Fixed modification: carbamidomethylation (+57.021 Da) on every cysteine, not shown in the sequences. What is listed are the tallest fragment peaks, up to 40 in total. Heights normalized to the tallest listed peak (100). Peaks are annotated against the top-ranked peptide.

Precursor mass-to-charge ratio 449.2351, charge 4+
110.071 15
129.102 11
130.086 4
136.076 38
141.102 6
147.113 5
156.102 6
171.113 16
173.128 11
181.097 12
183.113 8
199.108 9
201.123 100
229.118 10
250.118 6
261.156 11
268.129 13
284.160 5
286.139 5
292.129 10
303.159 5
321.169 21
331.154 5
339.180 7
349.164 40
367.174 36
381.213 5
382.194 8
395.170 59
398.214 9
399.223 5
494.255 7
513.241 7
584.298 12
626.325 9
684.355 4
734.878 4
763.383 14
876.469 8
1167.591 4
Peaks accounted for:
- imm H, 110.071
- y1-H2O+, 129.102
- y1-NH3+, 130.086
- imm Y, 136.076
- y1+, 147.113
- PT-CO internal, 171.113
- PT-H2O internal, 181.097
- PT internal, 199.108
- a2+, 201.123
- b2+, 229.118
- y2+, 261.156
- PTS-H2O internal, 268.129
- PTS internal, 286.139
- YQ internal, 292.129
- y6++, 382.194
- y3+, 398.214
- LPTS internal, 399.223
- y8-NH3++, 494.255
- y4+, 513.241
- y9++, 584.298
- y5+, 626.325
- y11++, 684.355
- y12++, 734.878
- y6+, 763.383
- y7+, 876.469
- y9+, 1167.591
Candidate: DLPTSIYQLHLDHNK [very strong]
Chemical formula: C80H124N22O25
Precursor mass error: +0.3 ppm
Share of listed intensity explained: 62%
Residues the ladder does not order: D1-L2, S5-I6, Y7-Q8

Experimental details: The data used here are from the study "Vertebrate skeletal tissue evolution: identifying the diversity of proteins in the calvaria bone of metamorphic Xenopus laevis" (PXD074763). The biological source of the sample is Xenopus laevis. Conditions of this sample: material: calvaria bone (frontoparietal); time: stage NF60 (metamorphic tadpole). The sample was digested using trypsin. The instrument was Q Exactive HF-X, and the fragmentation method was HCD.